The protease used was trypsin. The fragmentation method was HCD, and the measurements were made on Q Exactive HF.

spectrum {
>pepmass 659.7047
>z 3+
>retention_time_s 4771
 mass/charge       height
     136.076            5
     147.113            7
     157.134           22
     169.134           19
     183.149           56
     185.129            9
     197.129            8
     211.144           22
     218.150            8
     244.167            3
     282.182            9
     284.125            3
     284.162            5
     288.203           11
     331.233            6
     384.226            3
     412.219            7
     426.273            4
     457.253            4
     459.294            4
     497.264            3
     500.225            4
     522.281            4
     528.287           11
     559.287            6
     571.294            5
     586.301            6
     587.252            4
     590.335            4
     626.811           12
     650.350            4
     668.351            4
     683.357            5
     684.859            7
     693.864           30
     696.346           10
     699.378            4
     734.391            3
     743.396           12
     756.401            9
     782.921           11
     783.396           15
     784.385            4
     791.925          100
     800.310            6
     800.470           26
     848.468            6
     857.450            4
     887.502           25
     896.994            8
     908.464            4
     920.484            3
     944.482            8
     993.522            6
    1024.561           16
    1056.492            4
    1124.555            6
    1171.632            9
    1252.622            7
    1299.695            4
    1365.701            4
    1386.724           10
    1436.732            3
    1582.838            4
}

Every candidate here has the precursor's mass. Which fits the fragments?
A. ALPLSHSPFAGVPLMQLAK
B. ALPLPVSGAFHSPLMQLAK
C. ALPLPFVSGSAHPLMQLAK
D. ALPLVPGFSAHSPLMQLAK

Option B.

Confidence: 0.99
Annotation: 147.11 y1 | 157.13 a2 | 169.13 internal PV-CO | 183.15 internal LP-CO | 185.13 b2 | 197.13 internal PV | 211.14 internal LP | 218.15 y2 | 282.18 b3 | 284.16 internal PVS | 331.23 y3 | 412.22 internal PVSGA | 459.29 y4 | 559.29 internal PVSGAF | 590.34 y5 | 650.35 y12^2 | 684.86 y13-H2O^2 | 693.86 y13^2 | 734.39 y14-H2O^2 | 743.40 y14^2 | 782.92 y15-H2O^2 | 791.93 y15^2 | 800.47 y7 | 848.47 y16^2 | 887.50 y8 | 896.99 y17^2 | 1024.56 y9 | 1171.63 y10 | 1299.70 y12 | 1386.72 y13 | 1582.84 y15